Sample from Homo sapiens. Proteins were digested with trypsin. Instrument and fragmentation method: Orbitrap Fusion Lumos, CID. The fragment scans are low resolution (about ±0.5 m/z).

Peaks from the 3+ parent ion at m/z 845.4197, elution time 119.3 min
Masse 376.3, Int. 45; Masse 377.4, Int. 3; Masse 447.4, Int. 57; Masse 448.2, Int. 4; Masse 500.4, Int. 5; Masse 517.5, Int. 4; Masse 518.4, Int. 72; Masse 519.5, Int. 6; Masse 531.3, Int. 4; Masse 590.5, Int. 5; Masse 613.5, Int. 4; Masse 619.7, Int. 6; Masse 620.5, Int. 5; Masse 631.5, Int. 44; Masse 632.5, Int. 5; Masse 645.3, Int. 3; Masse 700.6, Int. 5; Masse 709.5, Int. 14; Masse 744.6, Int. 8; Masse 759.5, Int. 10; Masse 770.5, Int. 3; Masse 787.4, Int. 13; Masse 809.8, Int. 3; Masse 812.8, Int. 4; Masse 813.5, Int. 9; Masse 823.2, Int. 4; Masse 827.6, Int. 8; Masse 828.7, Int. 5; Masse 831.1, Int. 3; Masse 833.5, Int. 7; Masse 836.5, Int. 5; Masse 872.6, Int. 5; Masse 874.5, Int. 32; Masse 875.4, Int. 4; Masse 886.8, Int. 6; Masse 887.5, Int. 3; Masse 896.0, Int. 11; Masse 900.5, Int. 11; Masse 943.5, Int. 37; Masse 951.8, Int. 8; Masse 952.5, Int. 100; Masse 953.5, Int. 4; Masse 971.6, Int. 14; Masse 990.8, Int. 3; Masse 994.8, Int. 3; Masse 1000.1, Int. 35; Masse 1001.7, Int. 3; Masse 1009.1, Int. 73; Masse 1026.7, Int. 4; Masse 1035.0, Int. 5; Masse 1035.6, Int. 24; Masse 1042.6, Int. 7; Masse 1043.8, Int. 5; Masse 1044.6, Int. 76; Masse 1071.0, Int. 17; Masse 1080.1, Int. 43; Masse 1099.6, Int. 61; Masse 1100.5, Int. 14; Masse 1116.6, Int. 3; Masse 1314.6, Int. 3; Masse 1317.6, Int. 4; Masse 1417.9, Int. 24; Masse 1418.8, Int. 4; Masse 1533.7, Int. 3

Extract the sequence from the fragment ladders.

The 3+ precursor at m/z 845.4197 corresponds to a neutral mass of 2533.237 Da.

Stepping through the y ions from the C-terminus, beginning from water plus a proton (19.018):
y1 376.3: +357.3 = K(+229.16)
y2 447.4: +71.1 = A
y3 518.4: +71.0 = A
y4 631.5: +113.1 = L/I
y5 744.6: +113.1 = L/I
y6 872.6: +128.0 = Q
y7 1001.7: +129.1 = E
The gap from the last y ion to the whole peptide (MH+) is 1532.5, which corresponds to a gap, left open

b ladder as read from the N-terminus, with a proton (1.007) as the base:
b? 531.3: +530.3 = a mass that would fit D + W, after taking off the terminal +229.16
b? 645.3: +114.0 = N
b? 759.5: +114.2 = N
b? 874.5: +115.0 = D
b? 971.6: +97.1 = P
b? 1099.6: +128.0 = Q
b? 1317.6: +218.0 = a mass that would fit A + F, or A + M(+15.99), or M + S
b? 1533.7: +216.1 = a mass that would fit D + T, or E + S

Reading, N- to C-terminus: [gap 530.3]NNDPQ[gap 218.0][gap 216.1]EQLLAAK[TMT6plex] (unresolved stretches are given as masses). Mass does not tell L from I, so L stands for either.

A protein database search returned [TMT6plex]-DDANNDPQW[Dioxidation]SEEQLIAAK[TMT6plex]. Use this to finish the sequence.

530.3: [TMT6plex]-DDA, 530.254 by calculation
218.0: W[Dioxidation], 218.069 by calculation
216.1: SE, 216.075 by calculation
Total: 2533.234 Da calculated, 2533.237 Da from the precursor.

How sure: fairly high
Fragment assignments: 376.3 y1, 447.4 y2, 518.4 y3, 631.5 y4, 744.6 y5, 872.6 y6, 1001.7 y7, 831.1 y12++, 531.3 b3, 645.3 b4, 759.5 b5, 874.5 b6, 971.6 b7, 1099.6 b8, 1317.6 b9, 1533.7 b11, 896.0 b13++, 952.5 b14++, 1009.1 b15++, 1044.6 b16++, 1080.1 b17++, 500.4 y3-H2O, 613.5 y4-H2O, 1417.9 y10-H2O, 709.5 y10-H2O++, 1000.1 b15-H2O++, 1035.6 b16-H2O++, 1071.0 b17-H2O++, 943.5 b14-H2O++ or a7, 377.4 y1 M+1, 448.2 y2 M+1, 519.5 y3 M+1, 632.5 y4 M+1, 875.4 b6 M+1, 1100.5 b8 M+1